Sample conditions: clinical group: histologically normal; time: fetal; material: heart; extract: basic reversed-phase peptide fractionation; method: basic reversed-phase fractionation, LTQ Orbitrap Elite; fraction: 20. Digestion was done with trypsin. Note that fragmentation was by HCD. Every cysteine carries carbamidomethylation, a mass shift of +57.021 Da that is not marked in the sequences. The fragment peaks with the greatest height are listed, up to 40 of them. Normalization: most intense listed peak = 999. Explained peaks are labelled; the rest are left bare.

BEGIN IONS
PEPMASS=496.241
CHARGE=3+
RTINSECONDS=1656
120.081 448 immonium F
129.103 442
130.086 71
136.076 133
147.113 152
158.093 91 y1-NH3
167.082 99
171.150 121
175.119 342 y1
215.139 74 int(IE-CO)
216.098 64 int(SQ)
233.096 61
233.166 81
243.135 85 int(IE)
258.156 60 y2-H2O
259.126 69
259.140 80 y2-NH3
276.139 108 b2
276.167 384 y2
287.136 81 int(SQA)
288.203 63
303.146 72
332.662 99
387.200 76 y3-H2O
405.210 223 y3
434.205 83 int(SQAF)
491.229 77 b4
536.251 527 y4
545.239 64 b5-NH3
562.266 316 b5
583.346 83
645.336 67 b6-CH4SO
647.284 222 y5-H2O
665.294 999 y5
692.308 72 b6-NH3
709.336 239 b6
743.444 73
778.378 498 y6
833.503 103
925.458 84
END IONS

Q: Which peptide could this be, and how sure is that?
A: {"M(ox)KSQAFIEMETR": "95%"}

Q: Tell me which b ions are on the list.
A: b2, b4, b5 and b6.

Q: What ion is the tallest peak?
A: That's y5 at m/z 665.294, in other words the last 5 residues (EMETR), charge 1+.